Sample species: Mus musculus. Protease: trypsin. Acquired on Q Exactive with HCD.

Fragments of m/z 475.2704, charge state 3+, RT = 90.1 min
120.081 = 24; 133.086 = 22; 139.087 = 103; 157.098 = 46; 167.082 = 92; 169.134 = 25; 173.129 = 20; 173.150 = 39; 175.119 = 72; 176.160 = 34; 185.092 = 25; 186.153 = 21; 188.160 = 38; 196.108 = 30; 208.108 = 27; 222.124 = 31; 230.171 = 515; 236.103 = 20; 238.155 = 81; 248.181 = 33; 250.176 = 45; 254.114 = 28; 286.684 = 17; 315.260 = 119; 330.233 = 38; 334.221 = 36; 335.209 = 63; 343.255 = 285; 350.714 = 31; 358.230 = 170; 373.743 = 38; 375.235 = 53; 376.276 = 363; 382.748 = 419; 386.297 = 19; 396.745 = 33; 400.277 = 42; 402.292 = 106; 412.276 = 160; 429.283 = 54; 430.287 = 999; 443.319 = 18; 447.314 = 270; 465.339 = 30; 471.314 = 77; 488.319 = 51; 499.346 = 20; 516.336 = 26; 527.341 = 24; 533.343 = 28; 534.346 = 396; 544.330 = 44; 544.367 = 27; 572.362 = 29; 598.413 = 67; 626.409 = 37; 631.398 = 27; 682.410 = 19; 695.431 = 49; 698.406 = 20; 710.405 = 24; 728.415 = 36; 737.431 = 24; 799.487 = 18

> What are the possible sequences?
1) [TMT6plex]-LSPVS[Phospho]PSAK[TMT6plex] (99%)

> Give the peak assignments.
ion	m/z
y1	376.276
y2	447.314
y3	534.346
y4	631.398
b1	343.255
b2	430.287
b3	527.341
b4	626.409
y3-H2O	516.336
y5-H3PO4++	350.714
y6-H3PO4	799.487
b2-H2O	412.276
b5-H3PO4	695.431
a1	315.260
a2	402.292
a3	499.346
a4	598.413
internal SP-CO	157.098
internal SP-H2O	167.082
internal SP	185.092
whole tag	230.171

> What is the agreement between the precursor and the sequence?
The calculated m/z equals 475.2703; accordingly, the error equals +0.3 ppm.

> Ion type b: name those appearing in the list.
b1, b2, b3 and b4.

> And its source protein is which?
Ankyrin-2 (Ank2, Q8C8R3), residues 1815 to 1823.

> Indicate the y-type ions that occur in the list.
y1, y2, y3 and y4.